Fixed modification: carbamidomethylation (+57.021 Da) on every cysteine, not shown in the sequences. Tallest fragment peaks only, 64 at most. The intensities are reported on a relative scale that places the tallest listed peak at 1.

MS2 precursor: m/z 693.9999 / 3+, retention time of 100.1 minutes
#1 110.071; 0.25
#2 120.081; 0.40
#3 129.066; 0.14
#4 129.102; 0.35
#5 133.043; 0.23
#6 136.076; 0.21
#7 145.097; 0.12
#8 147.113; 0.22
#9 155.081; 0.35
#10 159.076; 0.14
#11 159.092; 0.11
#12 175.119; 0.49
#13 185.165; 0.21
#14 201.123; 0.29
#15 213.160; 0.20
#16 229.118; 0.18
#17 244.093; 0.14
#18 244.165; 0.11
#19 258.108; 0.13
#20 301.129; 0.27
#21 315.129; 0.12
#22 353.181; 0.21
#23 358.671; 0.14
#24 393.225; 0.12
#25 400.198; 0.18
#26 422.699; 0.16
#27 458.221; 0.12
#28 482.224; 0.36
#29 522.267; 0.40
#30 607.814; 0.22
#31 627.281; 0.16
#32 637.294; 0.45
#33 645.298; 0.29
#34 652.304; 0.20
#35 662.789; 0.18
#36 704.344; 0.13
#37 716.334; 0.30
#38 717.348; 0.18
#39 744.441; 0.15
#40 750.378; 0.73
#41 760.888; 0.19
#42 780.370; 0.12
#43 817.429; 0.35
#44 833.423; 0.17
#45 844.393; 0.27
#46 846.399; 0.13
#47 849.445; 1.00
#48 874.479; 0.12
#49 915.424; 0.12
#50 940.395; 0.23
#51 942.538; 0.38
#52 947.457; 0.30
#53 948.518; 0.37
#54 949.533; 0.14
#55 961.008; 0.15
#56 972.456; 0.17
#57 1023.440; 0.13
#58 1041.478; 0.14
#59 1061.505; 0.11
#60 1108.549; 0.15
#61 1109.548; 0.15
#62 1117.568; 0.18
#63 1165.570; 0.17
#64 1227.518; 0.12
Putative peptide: YHVSSAAQAGCVVLDEAFR - 0.99
PTMs: only the fixed ones
Chemical formula: C90H138N26O29S
Monoisotopic mass: 2078.9844 Da
Explained intensity: 57%
Backbone bonds with an ion: 14 of 18
Species: Mus musculus
Neutral mass: 2078.978 Da
Order taken from the database: Y1-H2, S4-A6, A17-F18
What each peak is:
* 110.071 = immonium H
* 120.081 = immonium F
* 129.066 = internal AG
* 133.043 = immonium C(cam)
* 136.076 = immonium Y
* 159.076 = internal SA
* 175.119 = y1
* 185.165 = internal VL-CO
* 201.123 = internal LD-CO
* 213.160 = internal VL
* 229.118 = internal LD
* 301.129 = b2
* 358.671 = b7 2+
* 393.225 = y3
* 400.198 = b3
* 422.699 = b8 2+
* 458.221 = b9 2+
* 522.267 = y4
* 627.281 = b6-H2O
* 637.294 = y5
* 645.298 = b6
* 716.334 = b7
* 750.378 = y6
* 844.393 = b8
* 849.445 = y7
* 915.424 = b9
* 948.518 = y8
* 972.456 = b10
* 1108.549 = y9
* 1109.548 = y9 13C
* 1165.570 = y10

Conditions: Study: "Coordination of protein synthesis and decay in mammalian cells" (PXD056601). Sample: Mus musculus. Protein digestion was performed with trypsin. Which instrument and fragmentation? Orbitrap Exploris 480 and HCD.